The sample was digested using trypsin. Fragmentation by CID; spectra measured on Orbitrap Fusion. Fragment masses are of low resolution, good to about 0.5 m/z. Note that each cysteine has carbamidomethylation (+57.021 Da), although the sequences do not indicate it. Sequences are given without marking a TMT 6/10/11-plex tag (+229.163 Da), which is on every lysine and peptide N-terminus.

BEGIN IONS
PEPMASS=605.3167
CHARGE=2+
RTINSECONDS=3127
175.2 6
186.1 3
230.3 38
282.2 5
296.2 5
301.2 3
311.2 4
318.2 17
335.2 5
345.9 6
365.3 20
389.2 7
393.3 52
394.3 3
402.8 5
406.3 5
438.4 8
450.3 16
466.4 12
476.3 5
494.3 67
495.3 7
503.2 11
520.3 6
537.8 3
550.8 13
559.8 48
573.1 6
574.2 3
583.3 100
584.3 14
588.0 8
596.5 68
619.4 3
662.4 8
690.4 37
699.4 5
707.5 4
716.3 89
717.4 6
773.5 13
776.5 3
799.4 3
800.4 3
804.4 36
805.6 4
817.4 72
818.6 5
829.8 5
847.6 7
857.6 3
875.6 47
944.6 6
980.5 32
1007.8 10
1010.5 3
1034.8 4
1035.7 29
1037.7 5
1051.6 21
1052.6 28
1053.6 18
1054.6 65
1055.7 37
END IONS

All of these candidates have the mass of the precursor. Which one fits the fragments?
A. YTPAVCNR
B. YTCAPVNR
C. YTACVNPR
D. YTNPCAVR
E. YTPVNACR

E, YTPVNACR. Series b and y, matched ions: 8 for A, 6 for B, 6 for C, 7 for D and 13 for E.

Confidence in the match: near certain
Ion assignments: 175.2 (y1) | 318.2 (y2-NH3) | 335.2 (y2) | 365.3 (a1) | 389.2 (y3-NH3) | 393.3 (b1) | 394.3 (b1 M+1) | 406.3 (y3) | 466.4 (a2) | 476.3 (b2-H2O) | 494.3 (b2) | 495.3 (b2 M+1) | 503.2 (y4-NH3) | 520.3 (y4) | 596.5 (p-H2O++) | 619.4 (y5) | 662.4 (a4) | 690.4 (b4) | 699.4 (y6-NH3) | 716.3 (y6) | 717.4 (y6 M+1) | 776.5 (a5) | 799.4 (y7-H2O) | 800.4 (y7-NH3) | 804.4 (b5) | 817.4 (y7) | 818.6 (y7 M+1) | 857.6 (b6-H2O) | 875.6 (b6) | 1035.7 (b7)